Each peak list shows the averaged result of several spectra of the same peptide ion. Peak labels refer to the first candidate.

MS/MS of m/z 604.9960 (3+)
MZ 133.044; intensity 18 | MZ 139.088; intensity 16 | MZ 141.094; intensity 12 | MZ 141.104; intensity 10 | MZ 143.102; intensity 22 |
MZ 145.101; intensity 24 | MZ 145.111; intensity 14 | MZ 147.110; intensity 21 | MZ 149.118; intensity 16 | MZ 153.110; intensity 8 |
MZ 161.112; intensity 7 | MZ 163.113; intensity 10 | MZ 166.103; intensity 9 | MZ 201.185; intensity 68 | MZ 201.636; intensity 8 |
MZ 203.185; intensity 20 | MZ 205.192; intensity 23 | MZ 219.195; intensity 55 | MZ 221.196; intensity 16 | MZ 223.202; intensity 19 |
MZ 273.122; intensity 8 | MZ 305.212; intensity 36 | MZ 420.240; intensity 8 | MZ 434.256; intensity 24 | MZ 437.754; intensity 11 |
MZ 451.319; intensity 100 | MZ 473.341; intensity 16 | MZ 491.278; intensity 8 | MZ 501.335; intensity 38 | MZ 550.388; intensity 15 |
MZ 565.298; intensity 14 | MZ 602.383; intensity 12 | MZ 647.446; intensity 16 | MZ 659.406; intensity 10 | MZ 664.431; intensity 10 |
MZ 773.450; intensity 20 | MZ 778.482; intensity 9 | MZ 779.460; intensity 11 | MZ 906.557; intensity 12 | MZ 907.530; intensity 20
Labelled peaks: y1 451.319, y2 550.388, y3 664.431, y4 779.460, b2 501.335, b3 602.383, b4 659.406, b5 773.450, a2 473.341, internal TGN 273.122, imm C(cam) 133.044, tag ion 305.212
Call: (itraq8)-PVTGNTC(cam)DNVK(itraq8)
Match probability: 0.99
Bond coverage: 8 of 10
Protein: Outer membrane protein A (ompA, P0A910)
Taxon: Escherichia coli
Residues whose order the peaks leave open: P1-V2, T6-C7

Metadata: The sample analysed here came from Escherichia coli. The method of fragmentation was HCD.